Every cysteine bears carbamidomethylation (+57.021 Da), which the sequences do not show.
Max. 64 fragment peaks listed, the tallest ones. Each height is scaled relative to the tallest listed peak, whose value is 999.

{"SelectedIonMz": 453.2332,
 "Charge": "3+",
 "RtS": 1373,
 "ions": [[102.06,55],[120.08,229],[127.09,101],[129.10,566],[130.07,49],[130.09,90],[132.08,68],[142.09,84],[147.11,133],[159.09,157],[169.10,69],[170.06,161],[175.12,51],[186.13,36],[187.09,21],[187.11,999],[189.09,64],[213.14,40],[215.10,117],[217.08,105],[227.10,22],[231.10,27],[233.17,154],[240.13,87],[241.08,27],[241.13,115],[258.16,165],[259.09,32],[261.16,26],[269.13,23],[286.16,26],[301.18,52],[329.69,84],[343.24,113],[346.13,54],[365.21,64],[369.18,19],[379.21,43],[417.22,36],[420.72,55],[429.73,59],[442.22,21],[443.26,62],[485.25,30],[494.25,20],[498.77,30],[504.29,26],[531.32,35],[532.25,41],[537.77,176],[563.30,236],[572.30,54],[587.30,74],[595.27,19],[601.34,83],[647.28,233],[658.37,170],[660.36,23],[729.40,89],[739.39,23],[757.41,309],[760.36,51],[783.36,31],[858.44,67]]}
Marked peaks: 147.11 is y1, 343.24 is y3, 531.32 is y5, 660.36 is y6, 757.41 is y7, 379.21 is y7²⁺, 443.26 is y8²⁺, 572.30 is y10²⁺, 215.10 is b2, 129.10 is y1-H2O, 130.09 is y1-NH3, 498.77 is y9-H2O²⁺, 563.30 is y10-H2O²⁺, 187.11 is a2, 102.06 is immonium E
Call: DVEEKPESTPVK
Confidence in the match: very high, 99%
Alternative assignments: none
Modifications: none; Molecular formula: C58H96N14O23; Monoisotopic mass: 1356.6773 Da; Intensity explained: 45%; Bond coverage: 7 of 11; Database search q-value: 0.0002; Residues the ladder does not order: D1-V2, S8-T9, P10-V11

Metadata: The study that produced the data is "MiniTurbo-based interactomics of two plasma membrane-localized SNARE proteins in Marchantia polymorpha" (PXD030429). Source species: Marchantia polymorpha. Enzymatic digestion was performed using trypsin. Acquisition details: instrument Q Exactive, fragmentation HCD.